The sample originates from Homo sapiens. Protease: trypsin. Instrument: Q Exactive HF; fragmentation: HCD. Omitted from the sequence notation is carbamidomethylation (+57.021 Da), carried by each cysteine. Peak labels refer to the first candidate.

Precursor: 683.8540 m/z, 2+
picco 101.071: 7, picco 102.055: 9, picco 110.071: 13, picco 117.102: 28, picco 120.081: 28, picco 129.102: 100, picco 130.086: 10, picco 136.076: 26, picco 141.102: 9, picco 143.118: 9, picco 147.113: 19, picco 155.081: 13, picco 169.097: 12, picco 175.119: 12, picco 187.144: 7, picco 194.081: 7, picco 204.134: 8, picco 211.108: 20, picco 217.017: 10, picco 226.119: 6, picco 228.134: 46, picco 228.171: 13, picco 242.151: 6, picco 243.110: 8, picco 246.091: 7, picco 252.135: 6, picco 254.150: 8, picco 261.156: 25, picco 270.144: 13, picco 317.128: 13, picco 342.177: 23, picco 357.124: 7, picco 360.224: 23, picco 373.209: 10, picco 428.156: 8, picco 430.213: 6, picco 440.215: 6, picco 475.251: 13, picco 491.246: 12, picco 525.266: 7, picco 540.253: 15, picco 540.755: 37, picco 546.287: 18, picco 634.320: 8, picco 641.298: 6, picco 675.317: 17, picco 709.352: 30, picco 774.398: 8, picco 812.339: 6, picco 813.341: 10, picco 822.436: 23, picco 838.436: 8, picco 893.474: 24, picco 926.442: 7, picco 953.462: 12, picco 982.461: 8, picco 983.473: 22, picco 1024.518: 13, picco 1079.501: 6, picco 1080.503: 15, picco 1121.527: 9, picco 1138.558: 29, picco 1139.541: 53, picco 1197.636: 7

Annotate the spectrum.
- y1 +K, 147.11
- y4 +SQE, 491.25
- y7 +TFV, 838.44
- y8 +D, 953.46
- y9 +W, 1139.54
- y10^2+ +K, 634.32
- b2 +VK, 228.17
- b9^2+, 546.29
- y1-H2O, 129.10
- y1-NH3, 130.09
- y9-H2O, 1121.53
- imm(Q), 101.07
- imm(E), 102.06
- imm(F), 120.08

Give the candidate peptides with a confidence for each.
1. VKWDTFVSQEK | high, 99%
Likely interfering peptide: VQNMALYADVGGK (2+), giving y2 204.13, b2 228.13, y3 261.16, b3 342.18, y4 360.22, y5 475.25, y7 709.35, y8 822.44, y9 893.47, y10 1024.52, y11 1138.56